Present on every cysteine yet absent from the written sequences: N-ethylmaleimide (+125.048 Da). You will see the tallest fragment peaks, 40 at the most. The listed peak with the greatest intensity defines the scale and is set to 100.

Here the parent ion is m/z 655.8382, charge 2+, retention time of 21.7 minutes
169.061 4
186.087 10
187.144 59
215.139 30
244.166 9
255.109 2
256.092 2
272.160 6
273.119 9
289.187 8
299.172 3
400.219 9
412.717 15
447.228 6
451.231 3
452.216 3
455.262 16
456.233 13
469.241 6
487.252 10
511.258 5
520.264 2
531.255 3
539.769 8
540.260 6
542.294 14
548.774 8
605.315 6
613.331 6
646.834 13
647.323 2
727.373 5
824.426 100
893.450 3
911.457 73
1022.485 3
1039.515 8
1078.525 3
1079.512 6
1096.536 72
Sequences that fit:
* TLGQSPNASPNPK - very strong, 99%
Chemical formula: C55H91N17O20
Share of listed intensity explained: 96%
Bonds covered: 10 of 12
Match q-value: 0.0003
From protein: DNA damage-inducible protein 1 (FGENESH: predicted gene_1.133, A0A0K3C6L5)
Protein positions: 375-387
Organism: Rhodotorula toruloides
Precursor neutral mass: 1309.662 Da
What each peak is: 186.087 = int GQ, 187.144 = a(2), 215.139 = b(2), 244.166 = y(2), 255.109 = int GQS-H2O, 272.160 = b(3), 273.119 = int GQS, 299.172 = int LGQ, 400.219 = b(4), 412.717 = y(8)²⁺, 447.228 = y(9)-H2O²⁺, 455.262 = y(4), 456.233 = y(9)²⁺, 469.241 = b(5)-H2O, 487.252 = b(5), 511.258 = y(10)-H2O²⁺, 520.264 = y(10)²⁺, 539.769 = y(11)-H2O²⁺, 540.260 = y(11)-NH3²⁺, 542.294 = y(5), 548.774 = y(11)²⁺, 605.315 = y(12)²⁺, 613.331 = y(6), 646.834 = parent-H2O²⁺, 647.323 = parent-NH3²⁺, 727.373 = y(7), 824.426 = y(8), 893.450 = y(9)-H2O, 911.457 = y(9), 1022.485 = y(10)-NH3, 1039.515 = y(10), 1078.525 = y(11)-H2O, 1079.512 = y(11)-NH3, 1096.536 = y(11)

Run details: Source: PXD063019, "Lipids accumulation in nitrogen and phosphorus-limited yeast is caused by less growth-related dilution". Species in the dataset: Yarrowia lipolytica and Rhodotorula toruloides. Conditions of this sample: strain: IFO0880; material: cells; method: label-free data-dependent acquisition, Orbitrap Fusion Lumos. Digestion protease: trypsin. Precursor fragmentation: HCD.